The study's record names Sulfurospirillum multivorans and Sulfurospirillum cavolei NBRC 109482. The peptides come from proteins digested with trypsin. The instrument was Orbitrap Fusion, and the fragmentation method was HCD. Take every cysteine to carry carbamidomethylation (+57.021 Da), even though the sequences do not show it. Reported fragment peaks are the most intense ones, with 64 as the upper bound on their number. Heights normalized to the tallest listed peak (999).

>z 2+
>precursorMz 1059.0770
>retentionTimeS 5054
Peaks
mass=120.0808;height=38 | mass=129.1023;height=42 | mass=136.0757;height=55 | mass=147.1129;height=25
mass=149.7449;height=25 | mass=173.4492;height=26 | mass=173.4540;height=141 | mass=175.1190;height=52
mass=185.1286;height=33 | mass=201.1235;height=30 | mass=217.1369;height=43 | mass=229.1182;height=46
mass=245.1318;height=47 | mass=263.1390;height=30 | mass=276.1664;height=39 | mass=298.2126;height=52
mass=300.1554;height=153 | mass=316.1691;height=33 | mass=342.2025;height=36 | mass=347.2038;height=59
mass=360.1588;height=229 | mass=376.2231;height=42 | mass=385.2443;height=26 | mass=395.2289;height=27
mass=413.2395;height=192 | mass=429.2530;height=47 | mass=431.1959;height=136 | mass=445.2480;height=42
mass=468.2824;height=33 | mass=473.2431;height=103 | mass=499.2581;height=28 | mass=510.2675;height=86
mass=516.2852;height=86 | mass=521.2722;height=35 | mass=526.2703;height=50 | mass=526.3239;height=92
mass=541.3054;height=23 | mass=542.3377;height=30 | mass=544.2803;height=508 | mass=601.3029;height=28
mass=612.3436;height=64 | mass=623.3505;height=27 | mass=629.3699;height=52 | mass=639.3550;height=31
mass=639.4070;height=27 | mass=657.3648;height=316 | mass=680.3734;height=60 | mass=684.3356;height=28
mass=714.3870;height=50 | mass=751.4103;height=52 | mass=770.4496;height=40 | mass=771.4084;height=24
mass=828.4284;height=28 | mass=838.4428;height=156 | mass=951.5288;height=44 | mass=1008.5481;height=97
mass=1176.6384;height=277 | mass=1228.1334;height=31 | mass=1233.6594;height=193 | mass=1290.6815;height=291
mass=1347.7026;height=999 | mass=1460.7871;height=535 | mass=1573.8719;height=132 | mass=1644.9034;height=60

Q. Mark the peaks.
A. 136.0757: immonium Y, 175.1190: y1, 185.1286: int(LA), 201.1235: int(LS), 217.1369: a2, 229.1182: int(LD), 245.1318: b2, 276.1664: y2, 298.2126: int(LAI), 300.1554: int(DLA), 342.2025: int(LDL), 347.2038: y3, 360.1588: b3, 413.2395: int(LDLA), 445.2480: a4, 473.2431: b4, 510.2675: y4, 516.2852: a5, 526.2703: b5-18, 544.2803: b5, 623.3505: y5, 629.3699: a6, 639.3550: b6-18, 657.3648: b6, 680.3734: y6, 751.4103: y7, 770.4496: b7, 838.4428: y8, 951.5288: y9, 1008.5481: y10, 1176.6384: y12, 1233.6594: y13, 1290.6815: y14, 1347.7026: y15, 1460.7871: y16, 1573.8719: y17, 1644.9034: y18

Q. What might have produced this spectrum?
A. MLDLAIIGGGPAGLSAGLYATR
Est. probability: 0.99
Lower-ranked matches: none close

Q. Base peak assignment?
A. m/z 1347.7026 = y15; the last 15 residues (GGGPAGLSAGLYATR), charge 1+.

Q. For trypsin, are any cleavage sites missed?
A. It has none.

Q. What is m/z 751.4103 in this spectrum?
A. The peak at m/z 751.4103 is the ion y7, which here means the last 7 residues (AGLYATR), charge 1+.